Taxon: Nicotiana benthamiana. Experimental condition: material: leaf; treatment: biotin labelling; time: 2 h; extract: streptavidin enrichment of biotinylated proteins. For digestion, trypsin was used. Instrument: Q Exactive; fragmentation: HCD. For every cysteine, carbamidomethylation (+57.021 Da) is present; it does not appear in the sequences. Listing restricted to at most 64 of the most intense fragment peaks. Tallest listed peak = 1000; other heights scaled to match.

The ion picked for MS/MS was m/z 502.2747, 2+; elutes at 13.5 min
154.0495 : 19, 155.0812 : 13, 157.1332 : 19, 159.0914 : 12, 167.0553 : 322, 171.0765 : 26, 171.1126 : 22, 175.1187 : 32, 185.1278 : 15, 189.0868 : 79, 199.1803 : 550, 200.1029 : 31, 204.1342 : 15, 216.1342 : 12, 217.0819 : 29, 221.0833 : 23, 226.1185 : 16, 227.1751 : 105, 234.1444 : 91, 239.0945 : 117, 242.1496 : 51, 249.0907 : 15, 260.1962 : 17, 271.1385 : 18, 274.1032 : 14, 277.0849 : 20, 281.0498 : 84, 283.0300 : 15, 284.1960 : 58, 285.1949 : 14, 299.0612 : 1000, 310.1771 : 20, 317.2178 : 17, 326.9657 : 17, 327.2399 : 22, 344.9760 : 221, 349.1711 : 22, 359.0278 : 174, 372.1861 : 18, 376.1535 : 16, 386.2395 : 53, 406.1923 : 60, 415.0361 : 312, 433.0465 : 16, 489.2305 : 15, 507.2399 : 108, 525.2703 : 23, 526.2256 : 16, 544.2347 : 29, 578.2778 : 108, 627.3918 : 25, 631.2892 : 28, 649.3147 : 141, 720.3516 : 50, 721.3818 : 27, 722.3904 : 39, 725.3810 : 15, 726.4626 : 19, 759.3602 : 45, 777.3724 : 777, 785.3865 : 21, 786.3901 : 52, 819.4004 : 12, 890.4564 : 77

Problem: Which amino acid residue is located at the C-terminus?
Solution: K (lysine).

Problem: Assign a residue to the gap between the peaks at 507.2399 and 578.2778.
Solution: The step is 71.0379; alanine (A) has residue mass 71.0371 and matches it.

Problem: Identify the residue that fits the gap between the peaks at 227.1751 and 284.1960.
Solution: Measured gap 57.0209 versus residue mass 57.0215: a match to glycine (G).

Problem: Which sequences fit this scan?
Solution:
#1 LIGAAATGDSK | 99%

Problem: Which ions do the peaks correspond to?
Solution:
171.11	internal-IG
199.18	a2
200.10	internal-GAA
216.13	y2-18
227.18	b2
234.14	y2
242.15	internal-IGA
271.14	internal-GAAA
274.10	internal-TGD
284.20	b3
349.17	y3
406.19	y4
489.23	y5-18
507.24	y5
578.28	y6
649.31	y7
720.35	y8
759.36	y9-18
777.37	y9
890.46	y10

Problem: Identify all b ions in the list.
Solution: b2 and b3.

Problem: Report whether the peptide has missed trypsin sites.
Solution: It has none.